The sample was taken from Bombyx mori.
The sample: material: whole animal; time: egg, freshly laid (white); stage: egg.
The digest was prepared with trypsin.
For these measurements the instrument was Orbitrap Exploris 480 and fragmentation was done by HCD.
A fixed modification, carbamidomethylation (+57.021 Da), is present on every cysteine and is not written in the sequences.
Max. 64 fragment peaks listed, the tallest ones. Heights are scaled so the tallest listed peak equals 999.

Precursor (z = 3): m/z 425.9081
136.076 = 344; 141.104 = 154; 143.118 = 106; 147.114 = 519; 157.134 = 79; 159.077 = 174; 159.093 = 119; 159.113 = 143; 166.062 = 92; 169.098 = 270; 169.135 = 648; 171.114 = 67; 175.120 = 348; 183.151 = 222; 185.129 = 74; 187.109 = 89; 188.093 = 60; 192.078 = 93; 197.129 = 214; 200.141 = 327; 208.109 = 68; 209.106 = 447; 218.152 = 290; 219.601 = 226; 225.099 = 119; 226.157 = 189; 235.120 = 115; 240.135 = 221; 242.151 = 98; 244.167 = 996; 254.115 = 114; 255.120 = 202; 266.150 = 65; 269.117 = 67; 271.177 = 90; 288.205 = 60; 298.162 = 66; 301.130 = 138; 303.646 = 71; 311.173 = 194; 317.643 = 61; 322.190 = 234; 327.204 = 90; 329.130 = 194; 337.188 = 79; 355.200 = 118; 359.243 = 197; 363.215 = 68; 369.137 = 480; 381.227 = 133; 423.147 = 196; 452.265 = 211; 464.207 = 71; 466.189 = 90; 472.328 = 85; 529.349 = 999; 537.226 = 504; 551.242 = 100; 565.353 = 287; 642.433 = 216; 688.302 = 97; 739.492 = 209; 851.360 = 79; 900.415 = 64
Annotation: 175.120 -> y1; 209.106 -> b2; 242.151 -> GLA internal; 266.150 -> PAP internal; 269.117 -> b5++; 271.177 -> y2-NH3; 288.205 -> y2; 317.643 -> b6++; 329.130 -> CPA internal; 359.243 -> y3; 369.137 -> b3; 466.189 -> b4; 472.328 -> y4; 529.349 -> y5; 537.226 -> b5; 642.433 -> y6; 739.492 -> y7
Candidate sequences:
1. AHCPAPIGLALR (very high)
Molecular formula: C56H94N18O14S
Theoretical neutral mass: 1274.6918 Da
Precursor error: +8.4 ppm
Share of listed intensity explained: 33%
Bond coverage: 10 of 11
Neutral mass: 1274.702 Da
Order taken from the database: A1-H2